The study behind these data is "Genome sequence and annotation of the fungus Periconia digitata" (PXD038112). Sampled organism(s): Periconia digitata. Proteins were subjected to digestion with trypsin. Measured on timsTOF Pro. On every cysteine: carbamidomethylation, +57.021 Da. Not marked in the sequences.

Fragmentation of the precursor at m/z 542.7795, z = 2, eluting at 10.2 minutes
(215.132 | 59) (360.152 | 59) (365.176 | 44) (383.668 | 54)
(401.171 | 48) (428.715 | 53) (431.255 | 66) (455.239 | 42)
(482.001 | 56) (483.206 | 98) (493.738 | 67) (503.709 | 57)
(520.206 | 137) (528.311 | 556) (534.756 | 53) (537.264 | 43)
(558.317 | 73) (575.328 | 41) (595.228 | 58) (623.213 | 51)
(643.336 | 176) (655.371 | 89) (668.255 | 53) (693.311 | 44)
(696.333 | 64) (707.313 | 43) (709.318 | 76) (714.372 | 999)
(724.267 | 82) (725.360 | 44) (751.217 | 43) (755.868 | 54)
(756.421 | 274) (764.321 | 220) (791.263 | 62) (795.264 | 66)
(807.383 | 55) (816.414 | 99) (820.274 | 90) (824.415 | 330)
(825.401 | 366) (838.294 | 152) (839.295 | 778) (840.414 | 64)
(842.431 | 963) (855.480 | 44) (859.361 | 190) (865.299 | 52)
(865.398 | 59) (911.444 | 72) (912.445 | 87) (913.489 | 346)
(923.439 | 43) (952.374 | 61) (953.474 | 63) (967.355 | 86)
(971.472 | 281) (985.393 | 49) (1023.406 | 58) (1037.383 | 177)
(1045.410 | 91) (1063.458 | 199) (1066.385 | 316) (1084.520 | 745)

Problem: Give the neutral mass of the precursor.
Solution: Computed: 1083.544 Da. Method: (m/z − 1.00728) × 2.

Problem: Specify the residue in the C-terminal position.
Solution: K, that is, lysine.

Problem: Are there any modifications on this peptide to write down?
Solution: Nope.

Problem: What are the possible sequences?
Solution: LEQADPAVNK
Probability correct: 0.99

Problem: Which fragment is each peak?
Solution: {"431.255": "y4", "528.311": "y5", "643.336": "y6", "714.372": "y7", "807.383": "b8-NH3", "824.415": "b8", "825.401": "y8-NH3", "842.431": "y8", "971.472": "y9"}

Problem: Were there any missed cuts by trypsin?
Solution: No.

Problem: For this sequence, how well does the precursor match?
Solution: Using the theoretical m/z of 542.7853, one obtains an error of -10.7 ppm.

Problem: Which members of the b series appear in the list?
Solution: b8.

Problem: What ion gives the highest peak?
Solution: For m/z 714.372, the assignment is y7: the last 7 residues (ADPAVNK), charge 1+.